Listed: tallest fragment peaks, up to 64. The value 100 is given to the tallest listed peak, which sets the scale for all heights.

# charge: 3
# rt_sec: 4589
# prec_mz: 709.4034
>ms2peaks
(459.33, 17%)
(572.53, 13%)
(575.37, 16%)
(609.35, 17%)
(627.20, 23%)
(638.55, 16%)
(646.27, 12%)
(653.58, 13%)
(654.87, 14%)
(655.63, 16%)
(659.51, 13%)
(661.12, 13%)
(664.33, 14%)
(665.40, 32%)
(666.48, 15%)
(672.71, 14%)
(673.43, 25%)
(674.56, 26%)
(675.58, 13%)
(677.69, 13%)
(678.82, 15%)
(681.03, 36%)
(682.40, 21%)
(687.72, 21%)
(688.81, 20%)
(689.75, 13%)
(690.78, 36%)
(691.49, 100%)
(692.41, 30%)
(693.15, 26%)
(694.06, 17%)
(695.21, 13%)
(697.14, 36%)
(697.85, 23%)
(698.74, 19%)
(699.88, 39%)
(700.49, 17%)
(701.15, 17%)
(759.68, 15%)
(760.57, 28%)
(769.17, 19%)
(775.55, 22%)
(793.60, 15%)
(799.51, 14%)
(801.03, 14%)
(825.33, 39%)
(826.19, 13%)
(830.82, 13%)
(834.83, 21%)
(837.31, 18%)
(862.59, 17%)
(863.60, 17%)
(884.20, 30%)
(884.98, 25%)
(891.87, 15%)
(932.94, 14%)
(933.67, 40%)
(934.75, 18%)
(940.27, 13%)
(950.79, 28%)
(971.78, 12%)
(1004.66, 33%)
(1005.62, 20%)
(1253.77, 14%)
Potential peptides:
  LLIIAEDVEGEALSTLVVNK (fairly confident, 90%)
Theoretical neutral mass: 2125.1882 Da
Intensity explained: 18%
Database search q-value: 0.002
Precursor neutral mass: 2125.188 Da
Explained peaks: 459.33 (y4), 572.53 (y5), 653.58 (b6), 673.43 (y6), 760.57 (y7), 825.33 (b16-H2O++), 884.20 (b17++), 933.67 (b18++), 950.79 (y18++), 1253.77 (b12)

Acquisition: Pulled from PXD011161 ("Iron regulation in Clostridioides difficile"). Source organism: Clostridioides difficile 050-P50-2011. Cells lysed by sonication in urea/thiourea/CHAPS buffer, acetone precipitation, SDS-PAGE with lanes cut into 10 slices, in-gel trypsin digestion; nanoLC (self-packed C18, 80 min acetic acid/acetonitrile gradient) on an Orbitrap Elite. Sample conditions: material: cells (cytoplasmic proteome); genotype: wild type; treatment: low iron; dose: 0.2 µM iron; time: exponential growth phase; medium: Clostridium difficile minimal medium (CDMM). The proteins were cleaved with trypsin. Instrument: LTQ Orbitrap Elite, CID. Expect fragment mass errors of up to 0.5 m/z.